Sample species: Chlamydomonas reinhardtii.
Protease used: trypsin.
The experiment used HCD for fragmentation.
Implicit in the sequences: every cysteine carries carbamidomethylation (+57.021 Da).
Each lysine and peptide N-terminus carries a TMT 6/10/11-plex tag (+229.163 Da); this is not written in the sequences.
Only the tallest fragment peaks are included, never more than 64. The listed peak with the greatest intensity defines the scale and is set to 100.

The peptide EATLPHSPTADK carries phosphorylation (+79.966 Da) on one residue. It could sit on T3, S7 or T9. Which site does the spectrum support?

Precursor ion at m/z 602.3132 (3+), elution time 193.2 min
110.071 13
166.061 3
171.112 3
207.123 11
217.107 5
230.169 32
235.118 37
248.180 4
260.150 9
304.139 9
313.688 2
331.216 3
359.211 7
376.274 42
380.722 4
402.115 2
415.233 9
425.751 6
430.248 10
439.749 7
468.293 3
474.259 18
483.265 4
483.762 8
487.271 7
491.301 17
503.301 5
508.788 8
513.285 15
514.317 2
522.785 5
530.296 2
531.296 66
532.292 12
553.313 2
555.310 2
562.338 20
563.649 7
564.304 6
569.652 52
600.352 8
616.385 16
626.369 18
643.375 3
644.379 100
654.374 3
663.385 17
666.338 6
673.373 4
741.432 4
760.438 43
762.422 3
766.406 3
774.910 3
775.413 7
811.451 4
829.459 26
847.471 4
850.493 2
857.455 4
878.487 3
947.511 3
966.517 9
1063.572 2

So it is S7: EATLPHS[+79.9663]PTADK. What is seen for y5^2 at 380.722, y4 at 663.385 and y5 at 760.438 fits S7 and does not fit T9. Supporting ion data: b6^2 at 439.749, b3 at 531.296 and b4 at 644.379. Fit: S7, not T3.

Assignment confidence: 0.99
Interpreted peaks: imm. H = 110.071, int(PH-CO) = 207.123, cleaved tag = 230.169, int(PH) = 235.118, a1 = 331.216, b1 = 359.211, y1 = 376.274, y5^2 = 380.722, int(PHS[+79.9663]) = 402.115, y6-H3PO4^2 = 415.233, b2 = 430.248, b6^2 = 439.749, b7-H3PO4^2 = 474.259, y7-H3PO4^2 = 483.762, y2 = 491.301, a3 = 503.301, b3-H2O = 513.285, b8-H3PO4^2 = 522.785, b3 = 531.296, y8-H3PO4^2 = 532.292, y3 = 562.338, p-H3PO4^3 = 569.652, a4 = 616.385, b4-H2O = 626.369, b4 = 644.379, y4 = 663.385, b11-H3PO4^2 = 666.338, b5 = 741.432, y5 = 760.438, y6-H3PO4 = 829.459, a6 = 850.493, b6 = 878.487, b7-H3PO4 = 947.511, y7-H3PO4 = 966.517, y8-H3PO4 = 1063.572